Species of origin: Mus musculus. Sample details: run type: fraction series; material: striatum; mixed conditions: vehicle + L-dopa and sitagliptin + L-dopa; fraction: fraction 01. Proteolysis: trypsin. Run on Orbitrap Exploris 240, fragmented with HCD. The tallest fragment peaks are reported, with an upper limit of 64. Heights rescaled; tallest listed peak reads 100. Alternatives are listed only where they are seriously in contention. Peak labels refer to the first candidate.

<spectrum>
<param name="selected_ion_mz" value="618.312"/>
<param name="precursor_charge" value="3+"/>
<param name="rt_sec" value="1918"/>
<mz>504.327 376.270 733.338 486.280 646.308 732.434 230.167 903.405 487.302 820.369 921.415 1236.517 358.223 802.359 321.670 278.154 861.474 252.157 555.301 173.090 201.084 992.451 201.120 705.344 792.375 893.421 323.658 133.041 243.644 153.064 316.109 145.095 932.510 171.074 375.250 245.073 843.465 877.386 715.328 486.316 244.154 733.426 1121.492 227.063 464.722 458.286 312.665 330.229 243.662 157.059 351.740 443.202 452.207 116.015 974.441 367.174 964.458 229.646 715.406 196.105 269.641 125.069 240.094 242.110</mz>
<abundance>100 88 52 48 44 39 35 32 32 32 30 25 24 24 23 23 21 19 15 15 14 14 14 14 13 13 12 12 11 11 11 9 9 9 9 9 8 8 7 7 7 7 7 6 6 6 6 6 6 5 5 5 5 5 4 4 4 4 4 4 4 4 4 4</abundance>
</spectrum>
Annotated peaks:
y2 504.327
y1 376.270
b4 733.338
b2 486.280
b3 646.308
y4 732.434
tag ion 230.167
b6-H2O 903.405
y2-NH3 487.302
b5 820.369
b6 921.415
b9 1236.517
b1 358.223
b5-H2O 802.359
y5 861.474
int TA 173.090
int AE 201.084
b7 992.451
a4 705.344
a5 792.375
a6 893.421
imm. C(cam) 133.041
int AED 316.109
int TA-CO 145.095
y6 932.510
int ED 245.073
y5-H2O 843.465
b4-H2O 715.328
y2-H2O 486.316
y2-NH3^2 244.154
b8 1121.492
int ED-H2O 227.063
a2 458.286
a1 330.229
b7-H2O 974.441
a7 964.458
y4-NH3 715.406
Top hit: (tmt)-QQC(cam)SSTAEDLQK(tmt) - 99%
Intensity explained: 78%
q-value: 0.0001
Protein match: Ecotropic viral integration site 5 like (Evi5l, H3BKQ3)
Location: 435-446
Taxon: Mus musculus
Neutral mass: 1851.914 Da